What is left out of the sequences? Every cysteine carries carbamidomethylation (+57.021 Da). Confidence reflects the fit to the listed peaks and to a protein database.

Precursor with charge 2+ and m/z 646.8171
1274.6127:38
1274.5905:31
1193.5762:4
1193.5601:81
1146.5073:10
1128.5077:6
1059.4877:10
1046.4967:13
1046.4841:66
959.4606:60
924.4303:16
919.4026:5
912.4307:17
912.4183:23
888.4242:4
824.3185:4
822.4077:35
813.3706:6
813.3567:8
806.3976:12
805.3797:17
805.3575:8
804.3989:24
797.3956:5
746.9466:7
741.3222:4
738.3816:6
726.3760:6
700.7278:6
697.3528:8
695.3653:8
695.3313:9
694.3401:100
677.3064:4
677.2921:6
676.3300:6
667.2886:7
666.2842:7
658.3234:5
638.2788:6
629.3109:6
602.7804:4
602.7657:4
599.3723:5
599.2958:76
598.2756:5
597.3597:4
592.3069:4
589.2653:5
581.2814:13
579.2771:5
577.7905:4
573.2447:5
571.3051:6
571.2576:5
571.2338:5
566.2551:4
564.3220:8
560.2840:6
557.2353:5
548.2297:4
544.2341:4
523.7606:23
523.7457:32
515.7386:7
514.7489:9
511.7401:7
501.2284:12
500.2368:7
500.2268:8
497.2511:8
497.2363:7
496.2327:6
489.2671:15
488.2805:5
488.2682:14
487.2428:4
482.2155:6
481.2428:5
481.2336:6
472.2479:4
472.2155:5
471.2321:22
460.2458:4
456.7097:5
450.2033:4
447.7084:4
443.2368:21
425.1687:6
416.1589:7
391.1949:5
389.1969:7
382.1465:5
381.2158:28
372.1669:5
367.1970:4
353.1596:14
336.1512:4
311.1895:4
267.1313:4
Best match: VFSHQPTDFSK (secure, 99%)
Modifications: none | Error: -0.0 ppm | Matched intensity: 55% | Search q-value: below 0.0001 | Observed mass: 1291.620 Da | Residues whose order the peaks leave open: P6-T7
Annotated peaks: 372.1669 (int. FSH), 381.2158 (y3), 443.2368 (a4), 447.7084 (b8-H2O(2+)), 456.7097 (b8(2+)), 471.2321 (b4), 496.2327 (y4), 500.2268 (int. FSHQ), 514.7489 (y9-H2O(2+)), 523.7457 (y9(2+)), 579.2771 (y5-H2O), 581.2814 (b5-H2O), 599.2958 (b5), 676.3300 (y6-H2O), 677.3064 (y6-NH3), 694.3401 (y6), 797.3956 (b7), 804.3989 (y7-H2O), 805.3797 (y7-NH3), 822.4077 (y7), 912.4183 (b8), 959.4606 (y8), 1046.4841 (y9), 1059.4877 (b9), 1128.5077 (b10-H2O), 1146.5073 (b10), 1193.5601 (y10)

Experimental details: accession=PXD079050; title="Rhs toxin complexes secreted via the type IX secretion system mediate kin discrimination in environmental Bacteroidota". Sample organism: Chryseobacterium nematophagum. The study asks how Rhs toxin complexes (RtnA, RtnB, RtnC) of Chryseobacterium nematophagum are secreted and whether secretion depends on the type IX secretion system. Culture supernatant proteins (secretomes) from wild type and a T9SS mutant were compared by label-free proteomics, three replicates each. Digestion of the proteins employed trypsin. Tandem mass spectra were obtained on timsTOF HT.